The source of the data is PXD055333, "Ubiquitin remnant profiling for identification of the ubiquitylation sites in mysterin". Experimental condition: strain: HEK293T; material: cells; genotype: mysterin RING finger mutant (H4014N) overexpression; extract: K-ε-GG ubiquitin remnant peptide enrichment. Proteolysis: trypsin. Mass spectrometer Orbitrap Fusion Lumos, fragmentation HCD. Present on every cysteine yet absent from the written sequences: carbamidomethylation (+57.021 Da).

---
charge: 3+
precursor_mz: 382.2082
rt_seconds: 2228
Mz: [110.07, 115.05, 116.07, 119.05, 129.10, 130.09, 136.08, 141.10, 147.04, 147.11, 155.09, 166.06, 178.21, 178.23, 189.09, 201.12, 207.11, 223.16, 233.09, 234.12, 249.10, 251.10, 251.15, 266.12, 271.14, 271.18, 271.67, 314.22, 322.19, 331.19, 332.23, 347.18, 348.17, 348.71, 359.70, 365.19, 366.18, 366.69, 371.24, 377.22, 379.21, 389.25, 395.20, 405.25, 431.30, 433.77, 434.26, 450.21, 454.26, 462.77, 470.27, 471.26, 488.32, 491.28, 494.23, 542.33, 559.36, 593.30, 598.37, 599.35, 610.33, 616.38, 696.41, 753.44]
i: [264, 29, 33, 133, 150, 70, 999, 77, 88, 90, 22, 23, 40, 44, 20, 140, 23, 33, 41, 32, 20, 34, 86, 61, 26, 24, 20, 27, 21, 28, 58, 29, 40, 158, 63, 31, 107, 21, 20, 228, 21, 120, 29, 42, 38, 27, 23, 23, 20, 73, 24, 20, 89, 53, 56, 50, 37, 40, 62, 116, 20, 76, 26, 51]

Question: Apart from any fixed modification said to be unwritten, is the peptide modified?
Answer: Yes, modified as follows: a diglycine remnant of ubiquitin on K7.

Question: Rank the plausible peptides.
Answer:
1. YDLHQVK(+114.04)K [0.99]

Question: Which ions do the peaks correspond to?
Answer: 110.07 is H immonium; 129.10 is y1-H2O; 130.09 is y1-NH3; 136.08 is Y immonium; 147.11 is y1; 223.16 is int(LH-CO); 251.10 is a2; 251.15 is int(LH); 266.12 is int(HQ); 365.19 is int(HQV); 366.18 is int(DLH); 371.24 is y2-H2O; 377.22 is y5^2; 379.21 is int(LHQ); 389.25 is y2; 433.77 is y6^2; 470.27 is int(QVK(+114.04)); 488.32 is y3; 491.28 is y7^2; 494.23 is int(DLHQ); 598.37 is y4-H2O; 599.35 is y4-NH3; 616.38 is y4; 753.44 is y5